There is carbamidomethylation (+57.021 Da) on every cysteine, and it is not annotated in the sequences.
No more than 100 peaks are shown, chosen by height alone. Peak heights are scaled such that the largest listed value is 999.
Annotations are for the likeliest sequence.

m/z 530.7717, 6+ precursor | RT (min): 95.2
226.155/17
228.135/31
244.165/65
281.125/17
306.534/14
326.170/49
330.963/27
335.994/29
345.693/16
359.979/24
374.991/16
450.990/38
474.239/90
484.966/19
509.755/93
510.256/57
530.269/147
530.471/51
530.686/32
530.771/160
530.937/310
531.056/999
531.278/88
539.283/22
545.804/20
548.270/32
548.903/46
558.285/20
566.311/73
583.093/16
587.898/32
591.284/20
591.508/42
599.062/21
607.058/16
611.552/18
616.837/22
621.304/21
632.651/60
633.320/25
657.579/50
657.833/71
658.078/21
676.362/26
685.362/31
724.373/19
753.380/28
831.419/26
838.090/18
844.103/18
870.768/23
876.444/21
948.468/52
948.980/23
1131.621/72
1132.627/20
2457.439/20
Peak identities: y2 +PK 244.17 | y6^2 345.69 | y10 1131.62 | y10^2 566.31 | y11^2 +T 616.84 | y12^2 +H 685.36 | y14^2 +EY 831.42 | y16^2 +PH 948.47 | y16^3 632.65 | y18^3 +KF 724.37 | y19^3 +S 753.38 | y22^3 +SNA 844.10 | y23^3 +P 876.44 | b2 +NI 228.14 | y2-H2O 226.16 | y12-H2O^2 676.36 | b6-NH3 633.32 | precursor^6 530.77 | internal-IPD 326.17 | internal-PDLPS 510.26 | precursor^6 iso1 530.94 | y10 iso1 1132.63
Candidates:
- NIPDLPSNASKFPHEYHTPTSRFPTTPK [fairly confident, 90%]
Modifications: none; Elemental formula: C144H215N39O43; Theoretical neutral mass: 3178.5836 Da; Precursor mass error: +0.9 ppm; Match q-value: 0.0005; Measured neutral mass: 3178.587 Da; Order taken from the database: N1-I2, P3-L5, S7-A9, K11-F12, P13-H14, E15-Y16, P19-R22, F23-T26, P27-K28

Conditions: The study's record names Leishmania tarentolae and Trypanosoma cruzi cruzi. Enzyme: trypsin. The mass spectrometer used for acquisition was Q Exactive.